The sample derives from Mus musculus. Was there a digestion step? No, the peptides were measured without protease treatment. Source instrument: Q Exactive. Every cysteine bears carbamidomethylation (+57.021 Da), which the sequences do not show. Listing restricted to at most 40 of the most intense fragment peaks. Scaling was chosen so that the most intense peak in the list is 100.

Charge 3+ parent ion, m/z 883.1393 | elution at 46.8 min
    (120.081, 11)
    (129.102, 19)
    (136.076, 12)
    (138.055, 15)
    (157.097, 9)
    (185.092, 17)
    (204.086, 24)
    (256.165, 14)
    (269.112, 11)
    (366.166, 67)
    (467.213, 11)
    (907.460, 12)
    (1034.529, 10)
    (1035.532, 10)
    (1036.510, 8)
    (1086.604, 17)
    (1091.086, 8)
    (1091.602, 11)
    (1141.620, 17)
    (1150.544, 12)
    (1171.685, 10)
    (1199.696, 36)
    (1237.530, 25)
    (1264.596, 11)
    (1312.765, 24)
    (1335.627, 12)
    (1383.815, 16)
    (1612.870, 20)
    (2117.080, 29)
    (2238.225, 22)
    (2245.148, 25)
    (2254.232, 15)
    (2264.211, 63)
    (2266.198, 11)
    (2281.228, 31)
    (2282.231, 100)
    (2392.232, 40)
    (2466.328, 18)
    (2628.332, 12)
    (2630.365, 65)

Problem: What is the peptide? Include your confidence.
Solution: VGVFKNGRVEIIANDQGNRITPSY
Probability: 99%

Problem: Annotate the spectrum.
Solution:
2282.231  b21
366.166  y3
2264.211  b21-H2O
2392.232  y21
1199.696  b11
2117.080  y19
2245.148  y20
1312.765  b12
1612.870  b15
129.102  a2
2466.328  b23
1086.604  b10
1141.620  b21^2
185.092  internal PS
1383.815  b13
2254.232  a21
256.165  b3
907.460  y8
1150.544  y10
136.076  imm Y
1335.627  y12
120.081  imm F
1264.596  y11
269.112  y2
467.213  y4
1035.532  y9
1171.685  a11
157.097  b2
1091.086  b20^2

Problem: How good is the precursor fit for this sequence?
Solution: Theoretical m/z 883.1365; mass error +3.1 ppm.

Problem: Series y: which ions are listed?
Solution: y2, y3, y4, y8, y9, y10, y11, y12, y19, y20 and y21.

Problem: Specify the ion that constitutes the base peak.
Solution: Assignment for m/z 2282.231: b21, i.e. the first 21 residues (VGVFKNGRVEIIANDQGNRIT), charge 1+.